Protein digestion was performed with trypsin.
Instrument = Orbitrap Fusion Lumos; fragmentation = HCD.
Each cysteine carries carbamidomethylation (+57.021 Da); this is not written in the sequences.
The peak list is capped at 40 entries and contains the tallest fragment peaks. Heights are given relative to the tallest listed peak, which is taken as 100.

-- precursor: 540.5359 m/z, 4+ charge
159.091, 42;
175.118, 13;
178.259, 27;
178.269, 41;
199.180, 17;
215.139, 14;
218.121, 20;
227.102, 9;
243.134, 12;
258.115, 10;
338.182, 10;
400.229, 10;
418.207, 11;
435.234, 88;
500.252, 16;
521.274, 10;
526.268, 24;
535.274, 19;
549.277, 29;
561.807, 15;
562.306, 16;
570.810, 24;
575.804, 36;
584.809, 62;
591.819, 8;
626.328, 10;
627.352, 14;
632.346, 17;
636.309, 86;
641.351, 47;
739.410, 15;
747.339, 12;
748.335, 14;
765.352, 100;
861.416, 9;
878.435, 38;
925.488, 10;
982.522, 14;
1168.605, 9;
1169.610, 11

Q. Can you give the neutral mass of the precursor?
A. Neutral mass = 4 × (m/z − 1.00728) = 2158.114 Da.

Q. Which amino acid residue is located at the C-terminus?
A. R (arginine).

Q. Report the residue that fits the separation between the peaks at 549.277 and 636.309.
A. The gap amounts to 87.032; the matching residue is serine (S) at residue mass 87.032.

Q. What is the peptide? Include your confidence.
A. RKDPELWGSVLLESNPYR
Match confidence: 99%

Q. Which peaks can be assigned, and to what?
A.
* 159.091 = imm(W)
* 175.118 = y1
* 215.139 = internal EL-CO
* 218.121 = y3(2+)
* 227.102 = internal PE
* 243.134 = internal EL
* 338.182 = y2
* 400.229 = b3
* 418.207 = y3-NH3
* 435.234 = y3
* 526.268 = b9-H2O(2+)
* 535.274 = b9(2+)
* 549.277 = y4
* 575.804 = b10-H2O(2+)
* 584.809 = b10(2+)
* 626.328 = b5
* 632.346 = b11-H2O(2+)
* 636.309 = y5
* 641.351 = b11(2+)
* 739.410 = b6
* 747.339 = y6-H2O
* 765.352 = y6
* 861.416 = y7-NH3
* 878.435 = y7
* 925.488 = b7
* 1168.605 = b10
* 1169.610 = b10 iso1

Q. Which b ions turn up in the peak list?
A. b3, b5, b6, b7, b9, b10 and b11.

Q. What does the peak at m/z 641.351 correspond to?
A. What appears at m/z 641.351 is b11(2+), namely the first 11 residues (RKDPELWGSVL), charge 2+.

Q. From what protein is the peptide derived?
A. Clathrin heavy chain (CLTC, A0A096P4W8, Papio anubis), residues 954 to 971.